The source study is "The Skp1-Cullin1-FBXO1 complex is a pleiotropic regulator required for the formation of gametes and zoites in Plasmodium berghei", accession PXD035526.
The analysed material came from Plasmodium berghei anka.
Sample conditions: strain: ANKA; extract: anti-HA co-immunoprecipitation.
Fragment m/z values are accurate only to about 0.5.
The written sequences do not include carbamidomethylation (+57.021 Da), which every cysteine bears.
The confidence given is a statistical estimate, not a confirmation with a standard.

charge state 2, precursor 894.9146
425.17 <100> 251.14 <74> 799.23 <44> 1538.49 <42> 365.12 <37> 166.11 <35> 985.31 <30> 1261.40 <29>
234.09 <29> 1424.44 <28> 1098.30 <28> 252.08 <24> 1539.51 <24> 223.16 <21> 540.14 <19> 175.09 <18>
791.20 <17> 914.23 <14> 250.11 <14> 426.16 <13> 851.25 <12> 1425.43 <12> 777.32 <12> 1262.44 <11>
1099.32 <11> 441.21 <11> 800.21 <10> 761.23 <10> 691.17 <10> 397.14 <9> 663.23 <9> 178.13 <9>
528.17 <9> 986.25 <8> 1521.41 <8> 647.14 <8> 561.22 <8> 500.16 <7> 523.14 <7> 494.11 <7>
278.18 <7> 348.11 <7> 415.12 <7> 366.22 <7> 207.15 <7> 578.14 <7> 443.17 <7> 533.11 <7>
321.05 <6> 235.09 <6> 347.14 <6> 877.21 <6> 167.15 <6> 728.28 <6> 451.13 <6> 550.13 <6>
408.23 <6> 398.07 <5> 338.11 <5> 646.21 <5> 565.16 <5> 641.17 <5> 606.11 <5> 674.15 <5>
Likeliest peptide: IHNYYIADASTN(deam)SYR (firm, 99%)
Modified residues: deamidation on N12; Calculated monoisotopic mass: 1787.8115 Da; Precursor mass error: +1.8 ppm; Intensity explained: 70%; Cleavages seen: 13 of 14; Observed mass: 1787.815 Da
Peak annotations:
425.17 <100>(y3) 251.14 <74>(b2) 799.23 <44>(y7) 1538.49 <42>(y13) 365.12 <37>(b3) 166.11 <35>(unknown) 985.31 <30>(y9) 1261.40 <29>(y11)
234.09 <29>(unknown) 1424.44 <28>(y12) 1098.30 <28>(y10) 252.08 <24>(unknown) 1539.51 <24>(y13 iso1) 223.16 <21>(a2) 540.14 <19>(y4) 175.09 <18>(y1)
791.20 <17>(unknown) 914.23 <14>(y8) 250.11 <14>(unknown) 426.16 <13>(y3 iso1) 851.25 <12>(unknown) 1425.43 <12>(y12 iso1) 777.32 <12>(unknown) 1262.44 <11>(y11 iso1)
1099.32 <11>(y10 iso1) 441.21 <11>(unknown) 800.21 <10>(y7 iso1) 761.23 <10>(unknown) 691.17 <10>(b5) 397.14 <9>(unknown) 663.23 <9>(a5) 178.13 <9>(unknown)
528.17 <9>(b4) 986.25 <8>(y9 iso1) 1521.41 <8>(y13-NH3) 647.14 <8>(unknown) 561.22 <8>(unknown) 500.16 <7>(a4) 523.14 <7>(y4-NH3) 494.11 <7>(unknown)
278.18 <7>(unknown) 348.11 <7>(b3-NH3) 415.12 <7>(unknown) 366.22 <7>(b3 iso1) 207.15 <7>(unknown) 578.14 <7>(unknown) 443.17 <7>(unknown) 533.11 <7>(unknown)
321.05 <6>(y2-NH3) 235.09 <6>(unknown) 347.14 <6>(b3-H2O) 877.21 <6>(unknown) 167.15 <6>(unknown) 728.28 <6>(y6) 451.13 <6>(unknown) 550.13 <6>(unknown)
408.23 <6>(y3-NH3) 398.07 <5>(unknown) 338.11 <5>(y2) 646.21 <5>(unknown) 565.16 <5>(unknown) 641.17 <5>(y5) 606.11 <5>(unknown) 674.15 <5>(b5-NH3)